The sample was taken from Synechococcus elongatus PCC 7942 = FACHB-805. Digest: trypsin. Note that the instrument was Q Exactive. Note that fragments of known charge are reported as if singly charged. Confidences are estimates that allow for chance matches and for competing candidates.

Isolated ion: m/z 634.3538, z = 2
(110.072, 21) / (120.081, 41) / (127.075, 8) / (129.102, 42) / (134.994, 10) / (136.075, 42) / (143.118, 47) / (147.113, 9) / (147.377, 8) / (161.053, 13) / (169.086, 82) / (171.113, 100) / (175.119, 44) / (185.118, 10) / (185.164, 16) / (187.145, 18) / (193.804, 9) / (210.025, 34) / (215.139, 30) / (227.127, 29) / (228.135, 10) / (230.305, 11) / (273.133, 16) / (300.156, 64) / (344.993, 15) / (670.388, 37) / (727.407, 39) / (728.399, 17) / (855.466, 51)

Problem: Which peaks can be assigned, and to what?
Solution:
* 175.119 = y1
* 670.388 = y6
* 727.407 = y7
* 855.466 = y9
* 171.113 = b2
* 300.156 = b3
* 143.118 = a2
* 187.145 = internal IT-CO
* 215.139 = internal IT

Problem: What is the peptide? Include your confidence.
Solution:
1) VAELGAGPSPITR (99%)

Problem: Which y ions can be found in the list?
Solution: y1, y6, y7 and y9.

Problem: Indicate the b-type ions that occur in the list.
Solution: b2 and b3.